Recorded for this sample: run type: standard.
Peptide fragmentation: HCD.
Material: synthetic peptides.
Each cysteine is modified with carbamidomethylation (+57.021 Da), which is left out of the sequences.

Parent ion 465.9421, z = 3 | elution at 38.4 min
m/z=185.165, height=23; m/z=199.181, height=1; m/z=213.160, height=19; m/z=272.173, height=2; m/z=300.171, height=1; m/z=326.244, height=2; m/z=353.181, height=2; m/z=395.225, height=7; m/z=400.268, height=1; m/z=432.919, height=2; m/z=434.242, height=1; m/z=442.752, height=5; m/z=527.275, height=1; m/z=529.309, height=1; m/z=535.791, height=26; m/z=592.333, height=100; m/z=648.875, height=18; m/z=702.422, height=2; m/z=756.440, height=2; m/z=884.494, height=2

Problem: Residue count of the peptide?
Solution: Residues: 11.

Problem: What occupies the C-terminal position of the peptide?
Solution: Arginine [R].

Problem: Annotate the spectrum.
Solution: 272.17 [y2 +PR], 400.27 [y3 +K], 529.31 [y4 +E], 756.44 [y6 +NL], 884.49 [y7 +Q], 442.75 [y7^2], 535.79 [y8^2 +W], 592.33 [y9^2 +L], 395.23 [y9^3], 648.88 [y10^2 +L], 432.92 [y10^3], 213.16 [b2 +VL], 326.24 [b3 +L], 434.24 [y7-NH3^2], 527.28 [y8-NH3^2], 185.17 [a2], 300.17 [internal LW]

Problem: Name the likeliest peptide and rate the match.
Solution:
1) VLLWQNLEKPR: very high